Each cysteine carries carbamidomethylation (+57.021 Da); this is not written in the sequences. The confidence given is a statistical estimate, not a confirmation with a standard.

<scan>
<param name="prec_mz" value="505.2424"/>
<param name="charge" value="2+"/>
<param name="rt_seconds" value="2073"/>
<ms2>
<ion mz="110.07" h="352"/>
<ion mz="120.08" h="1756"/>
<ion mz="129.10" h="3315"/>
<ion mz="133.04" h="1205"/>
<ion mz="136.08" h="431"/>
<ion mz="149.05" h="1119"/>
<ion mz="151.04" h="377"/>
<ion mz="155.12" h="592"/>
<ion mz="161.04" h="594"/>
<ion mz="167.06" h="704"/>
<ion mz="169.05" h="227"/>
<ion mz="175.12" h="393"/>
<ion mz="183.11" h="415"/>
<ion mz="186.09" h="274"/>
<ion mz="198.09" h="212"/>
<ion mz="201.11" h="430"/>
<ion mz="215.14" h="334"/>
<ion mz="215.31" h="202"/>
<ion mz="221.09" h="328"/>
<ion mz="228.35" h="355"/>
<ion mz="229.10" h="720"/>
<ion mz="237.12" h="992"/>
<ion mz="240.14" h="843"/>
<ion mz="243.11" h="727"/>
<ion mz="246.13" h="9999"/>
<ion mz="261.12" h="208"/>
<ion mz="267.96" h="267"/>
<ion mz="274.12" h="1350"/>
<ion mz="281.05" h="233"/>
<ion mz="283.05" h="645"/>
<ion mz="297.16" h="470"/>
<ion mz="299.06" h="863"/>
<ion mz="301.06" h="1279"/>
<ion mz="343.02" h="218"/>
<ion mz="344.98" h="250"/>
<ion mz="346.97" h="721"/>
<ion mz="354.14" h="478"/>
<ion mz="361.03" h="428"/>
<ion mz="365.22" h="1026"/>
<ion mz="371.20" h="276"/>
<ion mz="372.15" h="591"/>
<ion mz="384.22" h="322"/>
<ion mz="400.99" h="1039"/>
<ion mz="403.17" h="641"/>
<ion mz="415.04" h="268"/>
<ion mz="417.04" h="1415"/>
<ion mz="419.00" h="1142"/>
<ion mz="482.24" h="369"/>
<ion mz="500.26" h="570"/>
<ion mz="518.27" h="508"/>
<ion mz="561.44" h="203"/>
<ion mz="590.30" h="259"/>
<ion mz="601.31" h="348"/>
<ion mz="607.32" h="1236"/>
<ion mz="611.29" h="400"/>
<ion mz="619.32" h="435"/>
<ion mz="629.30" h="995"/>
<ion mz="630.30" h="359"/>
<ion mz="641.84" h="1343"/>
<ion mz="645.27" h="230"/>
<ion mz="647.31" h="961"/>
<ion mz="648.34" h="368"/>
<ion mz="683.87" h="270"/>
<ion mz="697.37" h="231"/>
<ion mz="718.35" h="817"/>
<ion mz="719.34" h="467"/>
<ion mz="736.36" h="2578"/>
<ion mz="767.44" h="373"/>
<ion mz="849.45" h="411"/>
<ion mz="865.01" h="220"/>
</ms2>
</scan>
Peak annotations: 237.12 y2; 365.22 y3; 607.32 y6; 736.36 y7; 849.45 y8; 274.12 b2; 403.17 b3; 645.27 b6; 590.30 y6-NH3; 718.35 y7-H2O; 719.34 y7-NH3; 133.04 a1; 246.13 a2; 186.09 int GQ; 243.11 int GGQ; 371.20 int GGQK; 372.15 int EGGQ; 120.08 F immonium
Possible sequences:
  CIEGGQKFA - secure
Calculated monoisotopic mass: 1008.4699 Da
Precursor mass error: +0.4 ppm
Matched intensity: 45%
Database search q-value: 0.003
Protein: Pleckstrin (Plek, Q9JHK5)
Position in protein: 102-110
Organism: Mus musculus
Observed mass: 1008.470 Da
Specificity: one end was not made by the enzyme

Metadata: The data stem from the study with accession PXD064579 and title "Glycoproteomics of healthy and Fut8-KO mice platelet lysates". The sample material stems from Mus musculus. The study checks by N-glycoproteomics whether knocking out Fut8, the enzyme that adds core fucose, removes core fucosylation from mouse platelet proteins. Platelet lysates from healthy wild-type mice (n = 3) and Fut8 knockout mice (n = 3) were compared. The sample: material: platelet lysate; extract: HILIC glycopeptide enrichment of tryptic peptides. The protein sample was treated with trypsin for digestion. Spectra were recorded on Orbitrap Exploris 480 using HCD fragmentation.